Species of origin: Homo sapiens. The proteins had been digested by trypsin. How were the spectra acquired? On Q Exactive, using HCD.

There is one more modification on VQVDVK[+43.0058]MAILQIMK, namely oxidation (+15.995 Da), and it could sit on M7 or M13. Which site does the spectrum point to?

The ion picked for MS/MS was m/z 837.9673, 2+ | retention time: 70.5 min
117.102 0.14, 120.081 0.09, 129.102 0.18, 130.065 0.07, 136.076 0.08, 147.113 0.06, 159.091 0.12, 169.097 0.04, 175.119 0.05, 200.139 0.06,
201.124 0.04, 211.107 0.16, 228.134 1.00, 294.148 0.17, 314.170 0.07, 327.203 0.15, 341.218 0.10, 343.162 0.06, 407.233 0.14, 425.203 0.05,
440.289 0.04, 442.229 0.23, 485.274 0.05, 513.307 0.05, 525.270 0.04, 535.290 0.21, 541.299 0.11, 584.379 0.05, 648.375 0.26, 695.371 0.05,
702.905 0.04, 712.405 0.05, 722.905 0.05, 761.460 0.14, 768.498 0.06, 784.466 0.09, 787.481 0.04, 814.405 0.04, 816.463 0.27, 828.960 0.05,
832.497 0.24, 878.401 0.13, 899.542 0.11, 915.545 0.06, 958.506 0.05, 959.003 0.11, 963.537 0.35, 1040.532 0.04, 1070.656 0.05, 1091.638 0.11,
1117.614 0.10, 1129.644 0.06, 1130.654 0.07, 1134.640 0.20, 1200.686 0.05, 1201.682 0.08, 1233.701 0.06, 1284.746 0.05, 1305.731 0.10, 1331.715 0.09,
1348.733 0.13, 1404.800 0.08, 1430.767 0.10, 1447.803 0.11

The fragment evidence, y4 at 535.290, y5 at 648.375 and y7 at 832.497, agrees with M13 but not with M7. The peptide is VQVDVK[+43.0058]MAILQIM[+15.9949]K; the site is M13.

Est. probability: 0.90
Assigned peaks:
147.11	y1
294.15	y2
407.23	y3
535.29	y4
648.38	y5
761.46	y6
832.50	y7
963.54	y8
1134.64	y9
1233.70	y10
1348.73	y11
1447.80	y12
228.13	b2
327.20	b3
442.23	b4
541.30	b5
712.41	b6
129.10	y1-H2O
584.38	y5-CH4SO
768.50	y7-CH4SO
899.54	y8-CH4SO
1117.61	y9-NH3
1331.72	y11-NH3
1430.77	y12-NH3
211.11	b2-NH3
425.20	b4-NH3
695.37	b6-NH3
200.14	a2
513.31	a5
828.96	precursor-H2O 2+
314.17	int. VDV
343.16	int. QVD
485.27	int. VDVK[+43.0058]